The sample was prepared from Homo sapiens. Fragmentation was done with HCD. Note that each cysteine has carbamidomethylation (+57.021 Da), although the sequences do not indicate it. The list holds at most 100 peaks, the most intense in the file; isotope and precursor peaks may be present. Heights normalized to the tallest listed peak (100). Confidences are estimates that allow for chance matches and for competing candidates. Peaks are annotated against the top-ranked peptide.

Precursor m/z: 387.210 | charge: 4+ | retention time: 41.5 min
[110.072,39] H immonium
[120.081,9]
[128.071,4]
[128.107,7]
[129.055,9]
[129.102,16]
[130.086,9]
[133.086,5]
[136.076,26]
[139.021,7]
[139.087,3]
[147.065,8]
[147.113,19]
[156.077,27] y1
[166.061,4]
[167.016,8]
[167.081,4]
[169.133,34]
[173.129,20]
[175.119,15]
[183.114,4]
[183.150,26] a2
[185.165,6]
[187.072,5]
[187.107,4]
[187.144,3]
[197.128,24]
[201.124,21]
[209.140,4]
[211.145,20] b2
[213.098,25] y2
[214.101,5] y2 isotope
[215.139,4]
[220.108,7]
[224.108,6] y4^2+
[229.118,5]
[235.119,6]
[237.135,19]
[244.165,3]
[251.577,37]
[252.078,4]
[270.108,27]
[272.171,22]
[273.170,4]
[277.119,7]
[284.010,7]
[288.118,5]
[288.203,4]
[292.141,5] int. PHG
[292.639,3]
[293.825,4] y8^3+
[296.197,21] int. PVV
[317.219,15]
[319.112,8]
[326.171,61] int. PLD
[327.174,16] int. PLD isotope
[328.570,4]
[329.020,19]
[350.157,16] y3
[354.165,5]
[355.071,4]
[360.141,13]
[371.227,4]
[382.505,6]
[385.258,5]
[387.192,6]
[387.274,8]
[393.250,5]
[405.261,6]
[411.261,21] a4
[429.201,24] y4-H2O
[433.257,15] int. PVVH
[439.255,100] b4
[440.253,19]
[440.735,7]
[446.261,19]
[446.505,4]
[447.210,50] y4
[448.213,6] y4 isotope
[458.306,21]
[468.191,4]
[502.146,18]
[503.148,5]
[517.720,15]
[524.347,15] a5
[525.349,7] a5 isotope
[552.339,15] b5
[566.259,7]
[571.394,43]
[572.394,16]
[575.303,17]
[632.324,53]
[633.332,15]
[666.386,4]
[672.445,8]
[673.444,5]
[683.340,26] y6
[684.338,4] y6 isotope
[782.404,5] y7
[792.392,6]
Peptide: LPLDIN[+0.9840]PVVHPHGH
Conf.: 0.95
Molecular formula: C71H108N20O19